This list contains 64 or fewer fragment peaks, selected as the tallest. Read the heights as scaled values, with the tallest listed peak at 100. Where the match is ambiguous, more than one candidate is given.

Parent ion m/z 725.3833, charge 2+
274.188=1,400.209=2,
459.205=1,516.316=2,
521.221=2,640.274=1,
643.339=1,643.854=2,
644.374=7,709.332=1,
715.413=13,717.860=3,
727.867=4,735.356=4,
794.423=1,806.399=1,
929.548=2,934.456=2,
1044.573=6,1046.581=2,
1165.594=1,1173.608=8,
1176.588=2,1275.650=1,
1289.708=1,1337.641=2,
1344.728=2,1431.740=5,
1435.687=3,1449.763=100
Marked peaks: 274.188 = y2; 516.316 = y4; 644.374 = y5; 715.413 = y6; 929.548 = y7; 1044.573 = y8; 1173.608 = y9; 643.854 = y10++; 521.221 = b4; 735.356 = b5; 806.399 = b6; 934.456 = b7; 1176.588 = b9; 1275.650 = b10; 1449.763 = precursor
Top candidate: YLEDK(hib)AQELVR
Chance of being right: 0.90
Mods: hydroxyisobutyrylation on K5
Molecular formula: C64H104N16O22
Theoretical neutral mass: 1448.7511 Da
Share of listed intensity explained: 84%
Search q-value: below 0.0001
Taxon: Mus musculus
Neutral mass: 1448.752 Da
Stretches of unproven order: E8-L9

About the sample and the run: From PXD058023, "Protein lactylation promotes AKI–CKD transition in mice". Sample origin: Mus musculus. Conditions of this sample: material: kidney. Peptides were produced with trypsin as the protease. What were the spectra measured on? timsTOF Pro. Where isotope peaks gave a fragment's charge, it was converted to its singly charged m/z.